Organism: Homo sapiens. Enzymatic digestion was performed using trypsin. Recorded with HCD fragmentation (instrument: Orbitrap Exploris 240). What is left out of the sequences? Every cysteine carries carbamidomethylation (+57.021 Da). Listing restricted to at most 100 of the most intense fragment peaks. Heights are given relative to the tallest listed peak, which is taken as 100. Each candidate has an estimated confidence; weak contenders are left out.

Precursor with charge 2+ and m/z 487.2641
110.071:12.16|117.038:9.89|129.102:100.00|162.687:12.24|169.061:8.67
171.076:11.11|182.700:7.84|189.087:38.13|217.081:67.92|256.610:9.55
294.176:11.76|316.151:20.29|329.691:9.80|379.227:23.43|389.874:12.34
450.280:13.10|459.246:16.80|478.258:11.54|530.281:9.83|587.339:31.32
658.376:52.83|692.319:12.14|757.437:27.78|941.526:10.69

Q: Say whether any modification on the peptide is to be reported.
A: None.

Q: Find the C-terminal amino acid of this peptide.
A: The residue is lysine (K).

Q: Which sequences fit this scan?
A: SEVAHRFK, probability 0.99

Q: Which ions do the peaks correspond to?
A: 129.102 -> y1-H2O, 217.081 -> b2, 658.376 -> y5, 189.087 -> a2, 587.339 -> y4, 757.437 -> y6, 379.227 -> y6^2+, 316.151 -> b3, 450.280 -> y3, 110.071 -> Imm-H, 478.258 -> prec-H2O^2+, 329.691 -> y5^2+